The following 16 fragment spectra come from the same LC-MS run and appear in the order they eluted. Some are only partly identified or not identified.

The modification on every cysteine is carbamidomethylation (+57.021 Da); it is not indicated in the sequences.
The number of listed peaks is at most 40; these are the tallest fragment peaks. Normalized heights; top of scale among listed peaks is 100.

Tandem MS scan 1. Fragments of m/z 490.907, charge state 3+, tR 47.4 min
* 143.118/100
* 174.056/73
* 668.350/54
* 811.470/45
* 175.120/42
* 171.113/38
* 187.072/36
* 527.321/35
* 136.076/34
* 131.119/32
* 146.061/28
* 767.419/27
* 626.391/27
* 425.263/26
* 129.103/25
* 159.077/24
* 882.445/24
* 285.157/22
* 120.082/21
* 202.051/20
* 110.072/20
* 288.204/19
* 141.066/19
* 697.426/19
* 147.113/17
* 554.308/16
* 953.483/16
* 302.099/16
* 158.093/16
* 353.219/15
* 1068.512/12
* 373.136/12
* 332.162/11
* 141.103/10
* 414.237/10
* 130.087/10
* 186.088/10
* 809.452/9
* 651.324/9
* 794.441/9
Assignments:
175.120,y1
288.204,y2
425.263,y3
554.308,y4
668.350,y5
767.419,y6
882.445,y7
953.483,y8
1068.512,y9
332.162,b2
158.093,y1-NH3
651.324,y5-NH3
302.099,internal DAD
373.136,internal ADAD
110.072,imm H
Peptide candidates:
1) LW(+31.99)ADADVNEHLR | probable
Matched intensity: 32%
Residues whose order the peaks leave open: L1-W2

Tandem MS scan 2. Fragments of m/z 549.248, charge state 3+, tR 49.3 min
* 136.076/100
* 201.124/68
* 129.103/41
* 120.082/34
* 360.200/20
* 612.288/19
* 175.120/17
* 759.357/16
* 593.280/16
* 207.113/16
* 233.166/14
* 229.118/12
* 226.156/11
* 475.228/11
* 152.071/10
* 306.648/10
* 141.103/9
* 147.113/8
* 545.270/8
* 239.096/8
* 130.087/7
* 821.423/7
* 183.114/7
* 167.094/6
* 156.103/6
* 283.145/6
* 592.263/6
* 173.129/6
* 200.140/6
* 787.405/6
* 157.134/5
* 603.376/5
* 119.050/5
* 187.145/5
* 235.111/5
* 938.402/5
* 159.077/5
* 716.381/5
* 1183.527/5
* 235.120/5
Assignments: no assignments
Peptide candidates: none found

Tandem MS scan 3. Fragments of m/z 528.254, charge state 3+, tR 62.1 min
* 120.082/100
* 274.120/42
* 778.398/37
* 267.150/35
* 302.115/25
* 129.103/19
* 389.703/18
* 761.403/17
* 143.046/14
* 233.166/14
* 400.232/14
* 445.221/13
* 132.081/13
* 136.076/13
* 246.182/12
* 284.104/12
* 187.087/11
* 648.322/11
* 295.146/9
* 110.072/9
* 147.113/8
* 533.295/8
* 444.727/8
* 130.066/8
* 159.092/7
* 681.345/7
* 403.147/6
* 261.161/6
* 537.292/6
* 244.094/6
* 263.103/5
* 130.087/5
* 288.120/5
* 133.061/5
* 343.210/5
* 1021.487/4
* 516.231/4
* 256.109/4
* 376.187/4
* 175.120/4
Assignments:
343.210,y3
400.232,y4
537.292,y5
681.345,y7
778.398,y8
389.703,y8 2+
1021.487,y10
302.115,b2
444.727,y9-H2O 2+
445.221,y9-NH3 2+
284.104,b2-H2O
274.120,a2
233.166,internal LF-CO
244.094,internal DQ
261.161,internal LF
263.103,internal FD
376.187,internal LFD
110.072,imm H
120.082,imm F
159.092,imm W
Peptide candidates:
1) DWLFDQPGSHGPGR(+14.02) | favoured

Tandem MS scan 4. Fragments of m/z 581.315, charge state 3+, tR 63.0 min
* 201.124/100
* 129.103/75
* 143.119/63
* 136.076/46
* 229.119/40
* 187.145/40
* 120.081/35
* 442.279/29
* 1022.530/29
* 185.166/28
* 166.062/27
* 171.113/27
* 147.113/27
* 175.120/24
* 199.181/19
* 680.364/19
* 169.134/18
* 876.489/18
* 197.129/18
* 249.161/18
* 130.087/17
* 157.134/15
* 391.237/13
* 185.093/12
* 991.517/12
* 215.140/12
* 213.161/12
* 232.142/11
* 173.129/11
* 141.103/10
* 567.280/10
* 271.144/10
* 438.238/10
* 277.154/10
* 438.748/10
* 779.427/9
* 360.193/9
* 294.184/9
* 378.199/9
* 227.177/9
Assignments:
147.113,y1
294.184,y2
391.237,y3
1022.530,y11
229.119,b2
991.517,b10
129.103,y1-H2O
130.087,y1-NH3
277.154,y2-NH3
201.124,a2
120.081,imm F
136.076,imm Y
Peptide candidates:
1) DIIYTIGGGTSSGKPFK with an M+1 precursor | probable
Matched intensity: 45%
Protein match: NADP-reducing hydrogenase subunit HndC (nuoF, Q1PW49)
Residues whose order the peaks leave open: D1-I2, I3-I6, G7-T10, S11-K14

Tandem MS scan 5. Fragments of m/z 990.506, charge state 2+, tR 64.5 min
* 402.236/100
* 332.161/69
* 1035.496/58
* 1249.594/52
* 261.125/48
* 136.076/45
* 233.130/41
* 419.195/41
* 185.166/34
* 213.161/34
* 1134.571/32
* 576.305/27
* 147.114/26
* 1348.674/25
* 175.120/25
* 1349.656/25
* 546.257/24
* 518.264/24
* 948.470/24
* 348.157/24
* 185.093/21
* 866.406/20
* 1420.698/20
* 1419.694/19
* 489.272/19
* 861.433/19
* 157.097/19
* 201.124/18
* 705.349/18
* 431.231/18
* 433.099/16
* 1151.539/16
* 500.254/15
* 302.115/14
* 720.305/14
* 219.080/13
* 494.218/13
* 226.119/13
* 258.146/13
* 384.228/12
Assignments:
147.114,y1
402.236,y4
489.272,y5
576.305,y6
705.349,y7
861.433,y9
948.470,y10
1035.496,y11
518.264,y11 2+
1134.571,y12
1249.594,y13
1348.674,y14
1419.694,y15
213.161,b2
384.228,y4-H2O
185.166,a2
157.097,internal GV
185.093,internal SP
233.130,internal PY-CO
261.125,internal PY
332.161,internal PYA
348.157,internal SPY
419.195,internal SPYA
431.231,internal PYAV
546.257,internal PYAVD
136.076,imm Y
1420.698,y15 iso1
Peptide candidates:
1) IVSPYAVDVSSGVESSPGTK with an M+1 precursor | secure
Matched intensity: 81%
Protein match: N-(5'-phosphoribosyl)anthranilate isomerase (trpF, Q1Q287)
Residues whose order the peaks leave open: I1-V2, S3-Y5, G12-V13, P17-T19

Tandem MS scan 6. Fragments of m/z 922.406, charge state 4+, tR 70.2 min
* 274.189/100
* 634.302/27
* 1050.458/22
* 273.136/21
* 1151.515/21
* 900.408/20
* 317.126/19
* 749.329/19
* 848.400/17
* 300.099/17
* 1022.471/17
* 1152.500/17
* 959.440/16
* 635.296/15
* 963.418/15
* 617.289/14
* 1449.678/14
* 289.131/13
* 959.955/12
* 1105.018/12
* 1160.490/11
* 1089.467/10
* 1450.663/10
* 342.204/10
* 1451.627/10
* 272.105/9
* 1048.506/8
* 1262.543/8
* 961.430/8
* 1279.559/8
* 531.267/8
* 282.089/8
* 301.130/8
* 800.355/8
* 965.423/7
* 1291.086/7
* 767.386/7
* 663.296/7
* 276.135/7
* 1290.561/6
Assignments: no assignments
Peptide candidates: no reliable match

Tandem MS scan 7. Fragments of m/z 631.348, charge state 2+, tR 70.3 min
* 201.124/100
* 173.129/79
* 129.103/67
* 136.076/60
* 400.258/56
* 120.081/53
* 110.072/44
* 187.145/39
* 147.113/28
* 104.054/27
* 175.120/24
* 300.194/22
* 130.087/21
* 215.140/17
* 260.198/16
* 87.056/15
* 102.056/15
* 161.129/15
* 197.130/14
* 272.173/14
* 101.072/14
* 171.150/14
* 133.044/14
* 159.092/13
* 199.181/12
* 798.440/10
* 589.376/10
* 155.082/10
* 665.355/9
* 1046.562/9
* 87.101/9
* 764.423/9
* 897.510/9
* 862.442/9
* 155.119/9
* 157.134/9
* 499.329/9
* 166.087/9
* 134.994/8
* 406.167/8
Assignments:
147.113,y1
400.258,y4
499.329,y5
862.442,y8
201.124,b2
300.194,b3
129.103,y1-H2O
130.087,y1-NH3
798.440,y8-CH4SO
897.510,y9-CH4SO
173.129,a2
104.054,imm M
Peptide candidates:
1) SLVVTM(+15.99)DVPGVK with an M+1 precursor | secure
Matched intensity: 47%
Protein match: SHSP domain-containing protein (KsCSTR_24870, Q1Q418)
Residues whose order the peaks leave open: S1-L2, T5-D7, P9-V11

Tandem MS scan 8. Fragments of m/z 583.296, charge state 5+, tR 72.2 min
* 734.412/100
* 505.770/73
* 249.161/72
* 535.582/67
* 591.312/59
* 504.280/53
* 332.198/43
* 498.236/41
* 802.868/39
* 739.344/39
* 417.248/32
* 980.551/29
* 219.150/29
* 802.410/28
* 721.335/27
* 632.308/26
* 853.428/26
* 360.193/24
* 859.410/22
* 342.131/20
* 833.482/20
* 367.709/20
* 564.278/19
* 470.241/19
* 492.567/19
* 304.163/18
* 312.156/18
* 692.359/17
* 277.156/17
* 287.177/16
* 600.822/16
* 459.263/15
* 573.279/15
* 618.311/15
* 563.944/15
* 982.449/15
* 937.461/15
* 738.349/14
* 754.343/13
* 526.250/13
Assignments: no assignments
Peptide candidates: unidentified

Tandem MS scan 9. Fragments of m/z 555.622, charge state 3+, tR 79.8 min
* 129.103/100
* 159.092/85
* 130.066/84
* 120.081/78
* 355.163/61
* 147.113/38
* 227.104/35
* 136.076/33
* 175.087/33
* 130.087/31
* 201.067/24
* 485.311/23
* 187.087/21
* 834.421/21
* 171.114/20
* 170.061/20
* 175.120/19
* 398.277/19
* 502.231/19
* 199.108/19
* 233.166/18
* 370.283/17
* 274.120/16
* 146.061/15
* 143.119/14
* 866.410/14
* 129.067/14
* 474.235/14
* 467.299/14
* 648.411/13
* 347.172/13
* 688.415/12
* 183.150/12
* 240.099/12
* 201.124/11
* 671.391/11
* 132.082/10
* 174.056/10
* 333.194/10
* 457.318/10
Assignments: no assignments
Peptide candidates: unknown

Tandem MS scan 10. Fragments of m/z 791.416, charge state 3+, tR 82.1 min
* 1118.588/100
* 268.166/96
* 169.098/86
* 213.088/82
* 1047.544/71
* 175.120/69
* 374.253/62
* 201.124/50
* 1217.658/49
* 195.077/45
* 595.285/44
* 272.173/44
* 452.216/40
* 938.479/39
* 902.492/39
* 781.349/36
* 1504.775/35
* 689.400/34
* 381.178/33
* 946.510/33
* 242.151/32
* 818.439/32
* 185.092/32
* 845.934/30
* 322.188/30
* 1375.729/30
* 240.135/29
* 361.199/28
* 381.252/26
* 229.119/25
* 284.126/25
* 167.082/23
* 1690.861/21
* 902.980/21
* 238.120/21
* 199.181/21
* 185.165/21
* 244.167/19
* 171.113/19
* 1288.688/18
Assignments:
175.120,y1
374.253,y3
689.400,y6
818.439,y7
946.510,y8
1047.544,y9
1118.588,y10
1217.658,y11
1288.688,y12
1375.729,y13
1504.775,y14
1690.861,y16
845.934,y16 2+
902.492,y17 2+
213.088,b2-H2O
284.126,b3-H2O
381.178,b4-H2O
452.216,b5-H2O
169.098,internal AP
171.113,internal AV
201.124,internal LS
229.119,internal VE
240.135,internal APA
242.151,internal AVA
268.166,internal PAV
381.252,internal PAVL
Peptide candidates:
1) ETAPAVLSVESAVATQESIDK(+14.02)GR | favoured
2) ETAPAVLSVESAVATQESIDKGR(+14.02) | outside chance
Too few site-determining ions to place the modification firmly.

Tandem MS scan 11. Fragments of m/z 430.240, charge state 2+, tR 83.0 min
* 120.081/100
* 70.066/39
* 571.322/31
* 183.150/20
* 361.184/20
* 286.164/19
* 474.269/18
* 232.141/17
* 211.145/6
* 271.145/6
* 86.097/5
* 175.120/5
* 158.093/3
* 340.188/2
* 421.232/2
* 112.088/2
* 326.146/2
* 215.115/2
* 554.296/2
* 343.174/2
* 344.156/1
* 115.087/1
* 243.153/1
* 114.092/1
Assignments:
175.120,y1
232.141,y2
361.184,y3
474.269,y4
571.322,y5
286.164,y5 2+
158.093,y1-NH3
215.115,y2-NH3
343.174,y3-H2O
344.156,y3-NH3
554.296,y5-NH3
271.145,b2-H2O
114.092,a1
421.232,precursor-H2O 2+
183.150,internal PI-CO
211.145,internal PI
340.188,internal PIE
70.066,imm P
86.097,imm L/I
112.088,imm R-NH3
120.081,imm F
Peptide candidates:
1) (+27.99)-IFPIEGR | probable
Matched intensity: 99%
Protein match: Hydrazine synthase subunit alpha (kuste2861, Q1Q0T2)
Residues whose order the peaks leave open: I1-F2

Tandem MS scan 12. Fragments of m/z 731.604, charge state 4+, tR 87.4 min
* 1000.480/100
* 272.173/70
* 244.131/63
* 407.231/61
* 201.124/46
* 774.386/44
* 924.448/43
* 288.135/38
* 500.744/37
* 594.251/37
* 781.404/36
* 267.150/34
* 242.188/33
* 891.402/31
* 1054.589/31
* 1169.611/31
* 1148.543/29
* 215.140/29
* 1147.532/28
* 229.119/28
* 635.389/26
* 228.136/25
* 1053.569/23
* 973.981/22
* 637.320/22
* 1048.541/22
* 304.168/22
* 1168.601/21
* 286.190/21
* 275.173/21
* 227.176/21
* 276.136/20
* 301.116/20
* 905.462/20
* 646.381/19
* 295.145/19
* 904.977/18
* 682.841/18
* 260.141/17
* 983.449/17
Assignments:
407.231,y3
637.320,y5
774.386,y6
1000.480,y8
500.744,y8 2+
891.402,y14 2+
242.188,b2
983.449,y8-NH3
646.381,b5-H2O
594.251,internal PEHTE
Peptide candidates:
1) LKFFQEYGKGDEWFFPEHTEPYK with an M+1 precursor | probable
Matched intensity: 32%
Protein match: Cytochrome c family protein (KsCSTR_29640, Q1Q5N8)
Residues whose order the peaks leave open: L1-K2, F3-K9, G10-F15, P16-E17, T19-E20, P21-K23

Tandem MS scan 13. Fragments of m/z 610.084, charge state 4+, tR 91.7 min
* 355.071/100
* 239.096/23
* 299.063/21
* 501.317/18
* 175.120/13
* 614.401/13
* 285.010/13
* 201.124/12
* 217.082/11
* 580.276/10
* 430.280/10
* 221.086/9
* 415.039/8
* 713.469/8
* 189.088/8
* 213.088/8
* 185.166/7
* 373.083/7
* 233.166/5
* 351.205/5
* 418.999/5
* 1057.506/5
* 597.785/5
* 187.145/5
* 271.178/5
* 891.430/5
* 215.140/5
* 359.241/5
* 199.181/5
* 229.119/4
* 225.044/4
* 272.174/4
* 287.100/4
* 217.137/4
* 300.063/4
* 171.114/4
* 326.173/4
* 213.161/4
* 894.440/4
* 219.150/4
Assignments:
175.120,y1
359.241,y3
430.280,y4
501.317,y5
614.401,y6
713.469,y7
217.082,b2
271.178,y2-NH3
189.088,a2
Peptide candidates:
1) SEIGYTGQRPAEYTAVVLAAAIR with an M+1 precursor | probable
Matched intensity: 23%
Protein match: Putative fructose-biphosphate aldolase (fba, Q1PYR9)
Residues whose order the peaks leave open: S1-E2, I3-V16, A21-I22

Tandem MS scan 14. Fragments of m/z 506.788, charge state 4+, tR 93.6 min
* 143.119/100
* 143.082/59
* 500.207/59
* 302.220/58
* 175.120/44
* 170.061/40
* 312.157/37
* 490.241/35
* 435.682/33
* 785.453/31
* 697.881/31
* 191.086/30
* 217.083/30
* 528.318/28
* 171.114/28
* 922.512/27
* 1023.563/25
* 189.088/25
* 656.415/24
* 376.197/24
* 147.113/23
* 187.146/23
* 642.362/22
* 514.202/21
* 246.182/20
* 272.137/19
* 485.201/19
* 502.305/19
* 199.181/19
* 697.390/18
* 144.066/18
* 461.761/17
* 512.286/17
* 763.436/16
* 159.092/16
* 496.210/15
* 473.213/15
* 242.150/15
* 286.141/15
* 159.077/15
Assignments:
175.120,y1
528.318,y4
656.415,y5
785.453,y6
922.512,y7
461.761,y7 2+
1023.563,y8
512.286,y8 2+
642.362,y10 2+
171.114,b2
286.141,b3
697.390,y11-H2O 2+
697.881,y11-NH3 2+
143.119,a2
502.305,internal LIQF
Peptide candidates:
1) AVDTLIQFLTHEKPE(+14.02)IR | favoured
2) AVDTLIQFLTHEKPEIR(+14.02) | outside chance
Too few site-determining ions to place the modification firmly.

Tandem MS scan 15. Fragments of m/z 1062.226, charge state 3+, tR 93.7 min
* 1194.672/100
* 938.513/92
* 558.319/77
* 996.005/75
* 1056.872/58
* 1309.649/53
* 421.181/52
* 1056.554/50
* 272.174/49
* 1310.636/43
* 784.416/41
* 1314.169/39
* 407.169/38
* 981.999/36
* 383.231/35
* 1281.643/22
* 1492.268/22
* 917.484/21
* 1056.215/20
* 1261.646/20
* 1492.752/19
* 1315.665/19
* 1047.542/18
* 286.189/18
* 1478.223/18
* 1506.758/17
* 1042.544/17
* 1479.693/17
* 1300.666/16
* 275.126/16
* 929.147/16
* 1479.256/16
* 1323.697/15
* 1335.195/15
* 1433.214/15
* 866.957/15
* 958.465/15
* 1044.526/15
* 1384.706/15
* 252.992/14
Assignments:
558.319,y4
784.416,y6
1194.672,y10
938.513,y16 2+
1309.649,b12
866.957,b16 2+
996.005,b18 2+
1044.526,b19 2+
1314.169,b24 2+
383.231,b4-H2O
1056.215,precursor-H2O 3+
1056.554,precursor-NH3 3+
Peptide candidates:
1) VISTIQTGATWEPLGREEPLTVPEVHFR plus a sodium ion in place of a proton (+21.982 Da), site not determined | uncertain

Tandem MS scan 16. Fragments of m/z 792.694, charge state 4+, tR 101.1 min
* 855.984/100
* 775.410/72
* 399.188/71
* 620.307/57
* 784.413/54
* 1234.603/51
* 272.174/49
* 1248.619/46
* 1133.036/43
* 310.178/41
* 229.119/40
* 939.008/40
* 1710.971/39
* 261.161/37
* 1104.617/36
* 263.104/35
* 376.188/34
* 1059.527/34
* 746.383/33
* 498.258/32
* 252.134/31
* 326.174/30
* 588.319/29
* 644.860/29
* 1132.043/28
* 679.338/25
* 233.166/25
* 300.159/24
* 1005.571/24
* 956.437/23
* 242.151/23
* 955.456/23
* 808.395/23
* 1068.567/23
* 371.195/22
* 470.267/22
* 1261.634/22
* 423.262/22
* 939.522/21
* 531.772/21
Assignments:
310.178,y2
423.262,y3
1710.971,y14
855.984,y14 2+
1005.571,y17 2+
1104.617,y19 2+
242.151,b3
371.195,b4
746.383,b7
300.159,internal VAE
326.174,internal EVP
376.188,internal DLF
399.188,internal PTAE
498.258,internal PTAEV
Peptide candidates:
1) AVAEDLFLVPTAEVPVTNIHRDEILLYK with an M+2 precursor | probable
Matched intensity: 37%
Protein match: Serine--tRNA ligase (serS, Q1Q1Q7)
Residues whose order the peaks leave open: A1-A3, D5-F7, L8-V9, P10-T11, A12-V14, P15-L25, Y27-K28

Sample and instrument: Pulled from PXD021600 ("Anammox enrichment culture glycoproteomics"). The study's record names Candidatus Kuenenia stuttgartensis and Candidatus Brocadia sapporoensis. Sample conditions: material: enrichment culture biomass. The peptides come from proteins digested with trypsin. How were the spectra acquired? On Q Exactive, using HCD.